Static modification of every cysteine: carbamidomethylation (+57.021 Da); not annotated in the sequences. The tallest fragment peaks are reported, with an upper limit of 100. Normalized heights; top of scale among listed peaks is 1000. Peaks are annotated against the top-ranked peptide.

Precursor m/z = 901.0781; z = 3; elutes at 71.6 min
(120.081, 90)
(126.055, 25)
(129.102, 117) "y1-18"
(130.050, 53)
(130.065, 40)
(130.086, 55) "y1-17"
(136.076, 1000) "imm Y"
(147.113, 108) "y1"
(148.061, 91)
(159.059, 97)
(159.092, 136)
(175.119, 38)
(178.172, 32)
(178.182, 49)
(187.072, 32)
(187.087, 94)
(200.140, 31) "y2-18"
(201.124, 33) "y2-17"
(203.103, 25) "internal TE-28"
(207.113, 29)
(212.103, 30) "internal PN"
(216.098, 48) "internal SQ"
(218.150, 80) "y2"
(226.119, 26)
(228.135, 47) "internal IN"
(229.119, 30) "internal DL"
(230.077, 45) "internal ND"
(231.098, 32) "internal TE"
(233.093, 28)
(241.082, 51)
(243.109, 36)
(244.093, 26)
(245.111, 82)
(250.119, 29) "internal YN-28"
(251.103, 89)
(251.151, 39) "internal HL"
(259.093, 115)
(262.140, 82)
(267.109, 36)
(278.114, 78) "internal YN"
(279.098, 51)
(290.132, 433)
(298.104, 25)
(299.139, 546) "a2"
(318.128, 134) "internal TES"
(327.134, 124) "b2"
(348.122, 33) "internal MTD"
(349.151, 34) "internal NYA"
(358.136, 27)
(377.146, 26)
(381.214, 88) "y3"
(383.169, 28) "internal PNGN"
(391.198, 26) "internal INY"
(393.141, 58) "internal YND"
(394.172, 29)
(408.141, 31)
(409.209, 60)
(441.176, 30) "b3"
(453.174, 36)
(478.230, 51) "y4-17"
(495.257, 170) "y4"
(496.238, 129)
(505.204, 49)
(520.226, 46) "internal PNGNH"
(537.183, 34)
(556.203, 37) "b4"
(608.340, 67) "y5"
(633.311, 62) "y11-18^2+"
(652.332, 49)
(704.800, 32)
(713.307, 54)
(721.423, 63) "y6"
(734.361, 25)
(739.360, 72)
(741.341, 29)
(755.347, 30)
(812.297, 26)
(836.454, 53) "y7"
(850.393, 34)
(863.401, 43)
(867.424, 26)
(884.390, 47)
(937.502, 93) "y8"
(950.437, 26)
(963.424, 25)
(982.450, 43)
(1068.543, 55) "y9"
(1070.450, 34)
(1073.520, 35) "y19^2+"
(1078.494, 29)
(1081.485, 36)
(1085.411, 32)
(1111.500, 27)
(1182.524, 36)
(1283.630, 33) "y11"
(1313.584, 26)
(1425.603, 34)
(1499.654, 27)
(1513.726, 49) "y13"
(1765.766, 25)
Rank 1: YYNDPNGNHLTESQMTDLINYAK, 0.99
PTMs: none
Chemical formula: C117H173N31O41S
Error: -0.0 ppm
Bonds covered: 14 of 22
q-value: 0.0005
Neutral mass: 2700.212 Da
Order not fixed by the main ion series: P5-L10, T11-E12, S13-Q14

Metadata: The peptides result from digestion with trypsin. Mass spectrometer Orbitrap Fusion Lumos, fragmentation HCD.